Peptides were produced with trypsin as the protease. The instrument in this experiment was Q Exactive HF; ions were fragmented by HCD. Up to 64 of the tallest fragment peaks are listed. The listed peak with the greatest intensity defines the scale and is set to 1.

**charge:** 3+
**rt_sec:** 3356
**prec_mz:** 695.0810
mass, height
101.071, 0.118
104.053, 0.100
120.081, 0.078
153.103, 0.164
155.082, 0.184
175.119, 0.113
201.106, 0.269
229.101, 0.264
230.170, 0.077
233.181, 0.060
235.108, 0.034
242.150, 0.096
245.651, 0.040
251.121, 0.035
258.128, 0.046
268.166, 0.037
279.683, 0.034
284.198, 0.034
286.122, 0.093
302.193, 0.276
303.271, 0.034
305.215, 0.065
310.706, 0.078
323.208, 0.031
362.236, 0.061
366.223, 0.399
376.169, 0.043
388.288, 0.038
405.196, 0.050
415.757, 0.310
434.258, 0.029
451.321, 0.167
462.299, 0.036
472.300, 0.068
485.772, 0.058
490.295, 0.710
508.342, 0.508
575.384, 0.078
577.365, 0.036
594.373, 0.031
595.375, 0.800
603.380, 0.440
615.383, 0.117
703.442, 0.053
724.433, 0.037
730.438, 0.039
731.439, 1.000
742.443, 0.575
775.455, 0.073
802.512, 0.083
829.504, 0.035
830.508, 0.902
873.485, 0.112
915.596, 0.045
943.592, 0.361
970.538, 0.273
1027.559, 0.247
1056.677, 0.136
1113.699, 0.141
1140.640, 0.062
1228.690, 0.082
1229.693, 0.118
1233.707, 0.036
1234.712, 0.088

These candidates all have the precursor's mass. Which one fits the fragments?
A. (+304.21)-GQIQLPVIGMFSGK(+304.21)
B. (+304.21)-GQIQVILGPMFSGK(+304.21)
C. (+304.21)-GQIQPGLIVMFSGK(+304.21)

Option B, (+304.21)-GQIQVILGPMFSGK(+304.21).

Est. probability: 0.99
Annotated peaks: 451.321 = y1, 508.342 = y2, 595.375 = y3, 742.443 = y4, 873.485 = y5, 970.538 = y6, 485.772 = y6(2+), 1027.559 = y7, 1140.640 = y8, 362.236 = b1, 490.295 = b2, 603.380 = b3, 731.439 = b4, 830.508 = b5, 943.592 = b6, 1056.677 = b7, 1113.699 = b8, 577.365 = y3-H2O, 724.433 = y4-H2O, 462.299 = a2, 575.384 = a3, 703.442 = a4, 802.512 = a5, 915.596 = a6, 155.082 = int GP, 201.106 = int PM-CO, 229.101 = int PM, 235.108 = int FS, 242.150 = int QI, 268.166 = int LGP, 284.198 = int ILG, 286.122 = int GPM, 376.169 = int PMF, 101.071 = imm(Q), 104.053 = imm(M), 120.081 = imm(F), 305.215 = tag ion